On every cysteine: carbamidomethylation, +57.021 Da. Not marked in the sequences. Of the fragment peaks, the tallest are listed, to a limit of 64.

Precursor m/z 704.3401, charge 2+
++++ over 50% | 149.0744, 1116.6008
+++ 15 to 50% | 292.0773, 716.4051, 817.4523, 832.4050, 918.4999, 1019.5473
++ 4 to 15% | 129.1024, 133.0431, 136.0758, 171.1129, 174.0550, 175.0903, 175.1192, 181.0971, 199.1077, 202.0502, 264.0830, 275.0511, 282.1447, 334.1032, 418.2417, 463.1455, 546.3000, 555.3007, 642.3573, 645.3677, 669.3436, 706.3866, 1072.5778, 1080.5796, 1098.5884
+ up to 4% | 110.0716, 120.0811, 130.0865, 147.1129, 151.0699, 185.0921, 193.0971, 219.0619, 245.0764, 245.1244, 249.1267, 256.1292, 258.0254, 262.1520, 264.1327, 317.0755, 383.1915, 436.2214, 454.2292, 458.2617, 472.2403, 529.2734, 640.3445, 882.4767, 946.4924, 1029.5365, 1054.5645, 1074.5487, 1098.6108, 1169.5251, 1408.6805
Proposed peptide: MCPTTTAVQGVSR - 99%
Mods: only the fixed ones; Elemental formula: C56H98N18O20S2; Calculated monoisotopic mass: 1406.6646 Da; Cleavages seen: 10 of 12; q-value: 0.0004; Neutral mass: 1406.666 Da; Residues the ladder does not order: M1-C2, G10-V11
Fragment matches:
y11 1116.6008
y9 918.4999
b2 292.0773
y8 817.4523
y10 1019.5473
y7 716.4051
y6 645.3677
a2 264.0830
y1 175.1192
y5 546.3000
internal AV 171.1129
y11-18 1098.5884
y4 418.2417
internal PT 199.1077
C(cam) immonium 133.0431
internal PT-18 181.0971
y2 262.1520
y5-17 529.2734
internal PTTTA 472.2403
y2-17 245.1244

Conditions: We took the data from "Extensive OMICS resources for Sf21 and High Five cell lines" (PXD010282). The study covers Spodoptera frugiperda and Trichoplusia ni. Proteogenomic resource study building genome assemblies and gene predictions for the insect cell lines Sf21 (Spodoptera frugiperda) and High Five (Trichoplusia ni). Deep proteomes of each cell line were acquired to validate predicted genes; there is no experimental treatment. Recorded for this sample: strain: Sf21; material: cells; extract: tryptic peptides, high pH reversed-phase prefractionated; method: MaxQuant Andromeda peak list, HCD FTMS. Digestion: trypsin. The peak lists were processed by MaxQuant, which moves fragments of known charge to their 1+ m/z.